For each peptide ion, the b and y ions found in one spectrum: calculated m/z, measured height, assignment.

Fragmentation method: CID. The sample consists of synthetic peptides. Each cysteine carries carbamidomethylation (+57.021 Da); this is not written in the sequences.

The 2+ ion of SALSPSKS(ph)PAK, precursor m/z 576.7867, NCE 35
218.15 / 2 "y2"
272.16 / 17 "b3"
315.20 / 43 "y3"
349.17 / 14 "y6 2+"
359.19 / 26 "b4"
397.69 / 18 "y7 2+"
419.69 / 5 "b8 2+"
441.21 / 39 "y8 2+"
456.25 / 3 "b5"
468.22 / 3 "b9 2+"
482.20 / 8 "y4"
497.75 / 47 "y9 2+"
503.73 / 4 "b10 2+"
533.27 / 18 "y10 2+"
543.28 / 3 "b6"
610.30 / 3 "y5"
671.37 / 21 "b7"
697.33 / 19 "y6"
794.38 / 100 "y7"
838.37 / 9 "b8"
881.41 / 33 "y8"
935.42 / 2 "b9"
994.50 / 5 "y9"
1006.46 / 13 "b10"

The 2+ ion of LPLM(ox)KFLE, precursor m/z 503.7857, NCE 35
148.06 / 2 "y1"
211.14 / 4 "b2"
261.14 / 6 "y2"
324.23 / 5 "b3"
342.18 / 24 "y5 2+"
373.72 / 2 "b6 2+"
398.72 / 22 "y6 2+"
408.21 / 1 "y3"
430.26 / 13 "b7 2+"
447.24 / 100 "y7 2+"
471.26 / 2 "b4"
536.31 / 6 "y4"
599.36 / 3 "b5"
683.34 / 6 "y5"
746.43 / 7 "b6"
796.43 / 17 "y6"
859.51 / 12 "b7"
893.48 / 5 "y7"

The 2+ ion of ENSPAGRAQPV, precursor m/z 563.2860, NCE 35
215.14 / 79 "y2"
244.09 / 5 "b2"
331.12 / 5 "b3"
343.20 / 1 "y3"
398.23 / 12 "y8 2+"
414.23 / 3 "y4"
441.74 / 7 "y9 2+"
456.22 / 7 "b9 2+"
498.76 / 2 "y10 2+"
504.75 / 4 "b10 2+"
627.36 / 8 "y6"
712.34 / 2 "b7"
783.37 / 7 "b8"
795.45 / 11 "y8"
882.48 / 6 "y9"
911.43 / 100 "b9"

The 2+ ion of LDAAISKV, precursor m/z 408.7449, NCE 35
118.09 / 4 "y1"
229.12 / 65 "b2"
246.18 / 11 "y2"
294.69 / 4 "y6 2+"
300.16 / 27 "b3"
333.21 / 51 "y3"
350.21 / 45 "b7 2+"
352.20 / 2 "y7 2+"
371.19 / 39 "b4"
446.30 / 73 "y4"
484.28 / 41 "b5"
517.33 / 37 "y5"
571.31 / 12 "b6"
588.37 / 100 "y6"
699.40 / 58 "b7"
703.40 / 15 "y7"

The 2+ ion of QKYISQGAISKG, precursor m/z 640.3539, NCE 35
291.17 / 20 "y3"
532.31 / 20 "y6"
602.84 / 40 "b11 2+"
747.40 / 80 "y8"
748.40 / 40 "b6"
860.48 / 40 "y9"
1023.55 / 100 "y10"

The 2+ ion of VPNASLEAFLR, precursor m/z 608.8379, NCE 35
197.13 / 2 "b2"
288.20 / 2 "y2"
311.17 / 2 "b3"
382.21 / 5 "b4"
435.27 / 4 "y3"
469.24 / 2 "b5"
506.31 / 9 "y4"
559.30 / 100 "y10 2+"
582.32 / 3 "b6"
635.35 / 13 "y5"
711.37 / 3 "b7"
748.44 / 12 "y6"
782.40 / 1 "b8"
835.47 / 25 "y7"
906.50 / 11 "y8"
1020.55 / 16 "y9"
1117.60 / 2 "y10"

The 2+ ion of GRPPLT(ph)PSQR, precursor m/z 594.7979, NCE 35
214.13 / 9 "b2"
303.18 / 2 "y2"
391.18 / 2 "y6 2+"
439.71 / 3 "y7 2+"
487.26 / 100 "y4"
488.24 / 21 "y8 2+"
507.74 / 1 "b9 2+"
521.32 / 5 "b5"
566.29 / 3 "y9 2+"
668.28 / 1 "y5"
702.33 / 3 "b6"
878.41 / 5 "y7"
975.47 / 18 "y8"
1014.48 / 1 "b9"

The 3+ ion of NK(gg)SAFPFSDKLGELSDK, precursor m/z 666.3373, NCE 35
262.14 / 2 "y2"
349.17 / 3 "y3"
357.19 / 23 "b2"
381.21 / 1 "y7 2+"
444.22 / 6 "b3"
445.25 / 8 "y8 2+"
453.73 / 1 "b7 2+"
462.26 / 7 "y4"
497.24 / 1 "b8 2+"
502.77 / 4 "y9 2+"
515.26 / 3 "b4"
546.28 / 7 "y10 2+"
591.30 / 5 "y5"
618.80 / 2 "b10 2+"
619.82 / 5 "y11 2+"
648.32 / 28 "y6"
668.34 / 6 "y12 2+"
703.86 / 1 "b12 2+"
741.88 / 35 "y13 2+"
759.38 / 2 "b6"
761.40 / 12 "y7"
768.38 / 5 "b13 2+"
777.40 / 22 "y14 2+"
820.91 / 100 "y15 2+"
824.92 / 1 "b14 2+"
868.44 / 2 "b15 2+"
889.50 / 5 "y8"
906.45 / 2 "b7"
925.95 / 3 "b16 2+"
941.98 / 8 "y16 2+"
993.48 / 2 "b8"
1004.53 / 2 "y9"
1091.56 / 4 "y10"
1108.51 / 3 "b9"
1238.63 / 1 "y11"
1335.68 / 3 "y12"

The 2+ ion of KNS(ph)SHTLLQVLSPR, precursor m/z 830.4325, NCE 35
243.15 / 1 "b2"
272.17 / 8 "y2"
359.20 / 16 "y3"
406.75 / 1 "y7 2+"
424.69 / 1 "b7 2+"
472.29 / 9 "y4"
481.23 / 1 "b8 2+"
513.82 / 2 "y9 2+"
545.26 / 2 "b9 2+"
571.36 / 18 "y5"
582.35 / 8 "y10 2+"
594.79 / 2 "b10 2+"
625.86 / 7 "y11 2+"
634.23 / 3 "b5"
651.33 / 5 "b11 2+"
694.85 / 3 "b12 2+"
699.41 / 26 "y6"
709.36 / 12 "y12 2+"
735.28 / 8 "b6"
743.38 / 7 "b13 2+"
766.39 / 19 "y13 2+"
812.50 / 100 "y7"
848.37 / 3 "b7"
925.58 / 15 "y8"
961.45 / 7 "b8"
1026.63 / 18 "y9"
1089.51 / 6 "b9"
1163.69 / 11 "y10"
1188.58 / 4 "b10"
1250.72 / 13 "y11"
1301.66 / 11 "b11"
1388.69 / 3 "b12"
1417.72 / 4 "y12"
1485.75 / 3 "b13"